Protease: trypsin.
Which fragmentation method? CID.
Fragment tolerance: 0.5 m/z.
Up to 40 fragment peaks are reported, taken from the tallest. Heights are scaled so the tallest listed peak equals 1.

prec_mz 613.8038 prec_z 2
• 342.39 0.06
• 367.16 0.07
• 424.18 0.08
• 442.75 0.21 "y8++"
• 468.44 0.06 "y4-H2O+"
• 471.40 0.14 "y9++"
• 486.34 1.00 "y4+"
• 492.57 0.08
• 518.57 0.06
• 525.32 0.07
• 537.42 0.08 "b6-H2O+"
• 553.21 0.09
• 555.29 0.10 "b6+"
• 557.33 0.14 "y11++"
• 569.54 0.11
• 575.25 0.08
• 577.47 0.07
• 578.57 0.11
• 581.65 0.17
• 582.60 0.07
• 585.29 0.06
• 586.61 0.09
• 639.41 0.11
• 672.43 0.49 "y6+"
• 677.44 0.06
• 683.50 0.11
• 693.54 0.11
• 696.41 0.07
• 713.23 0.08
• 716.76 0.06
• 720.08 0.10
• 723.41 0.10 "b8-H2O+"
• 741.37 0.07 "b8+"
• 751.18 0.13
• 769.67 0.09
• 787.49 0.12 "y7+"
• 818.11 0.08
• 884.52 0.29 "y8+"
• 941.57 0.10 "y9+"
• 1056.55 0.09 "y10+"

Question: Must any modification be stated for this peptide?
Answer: Yes; formylation on S3.

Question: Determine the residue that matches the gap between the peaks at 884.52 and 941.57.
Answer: For a gap of 57.05, the match is glycine (G), with residue mass 57.02.

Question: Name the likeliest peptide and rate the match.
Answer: LGS[+27.9949]GPDGEPTIR (good)